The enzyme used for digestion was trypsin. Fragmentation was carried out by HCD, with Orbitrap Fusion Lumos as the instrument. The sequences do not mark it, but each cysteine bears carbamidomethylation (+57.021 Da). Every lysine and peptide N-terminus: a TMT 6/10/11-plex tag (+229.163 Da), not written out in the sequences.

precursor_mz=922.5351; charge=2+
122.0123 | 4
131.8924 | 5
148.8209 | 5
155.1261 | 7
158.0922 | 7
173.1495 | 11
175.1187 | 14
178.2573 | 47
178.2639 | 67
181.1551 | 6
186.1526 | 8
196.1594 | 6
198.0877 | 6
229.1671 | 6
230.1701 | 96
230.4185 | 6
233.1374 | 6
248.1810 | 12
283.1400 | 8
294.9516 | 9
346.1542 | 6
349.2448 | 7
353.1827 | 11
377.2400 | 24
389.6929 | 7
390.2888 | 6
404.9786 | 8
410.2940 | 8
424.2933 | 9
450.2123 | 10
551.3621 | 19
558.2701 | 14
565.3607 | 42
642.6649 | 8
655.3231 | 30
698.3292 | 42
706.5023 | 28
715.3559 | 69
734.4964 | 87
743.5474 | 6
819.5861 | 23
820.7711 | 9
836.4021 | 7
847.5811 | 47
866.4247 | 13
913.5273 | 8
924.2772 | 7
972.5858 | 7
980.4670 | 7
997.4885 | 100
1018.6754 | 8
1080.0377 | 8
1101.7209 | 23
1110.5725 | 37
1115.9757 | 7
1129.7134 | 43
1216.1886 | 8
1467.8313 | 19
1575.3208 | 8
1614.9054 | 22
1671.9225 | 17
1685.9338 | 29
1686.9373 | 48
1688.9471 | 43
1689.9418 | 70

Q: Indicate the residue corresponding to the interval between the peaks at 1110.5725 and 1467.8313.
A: gap=357.2588; residue=lysine (K) with a TMT 6/10/11-plex tag; residue mass=357.2579

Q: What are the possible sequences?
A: {"FKLPGQPPASMGR": "very strong"}

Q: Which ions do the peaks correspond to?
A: 158.0922 y(1)-NH3 | 175.1187 y(1) | 230.1701 cleaved tag | 283.1400 internal PGQ | 346.1542 y(3)-NH3 | 349.2448 a(1) | 353.1827 internal PPAS | 377.2400 b(1) | 450.2123 y(4) | 565.3607 b(6)++ | 698.3292 y(7)-NH3 | 706.5023 a(2) | 715.3559 y(7) | 734.4964 b(2) | 819.5861 a(3) | 847.5811 b(3) | 913.5273 parent-H2O++ | 980.4670 y(10)-NH3 | 997.4885 y(10) | 1101.7209 a(6) | 1110.5725 y(11) | 1129.7134 b(6) | 1467.8313 y(12)

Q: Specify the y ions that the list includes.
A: y1, y4, y7, y10, y11 and y12.

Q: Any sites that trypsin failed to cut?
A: Cleavage was missed after K2, for a total of 1.

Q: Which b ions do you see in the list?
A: b1, b2, b3 and b6.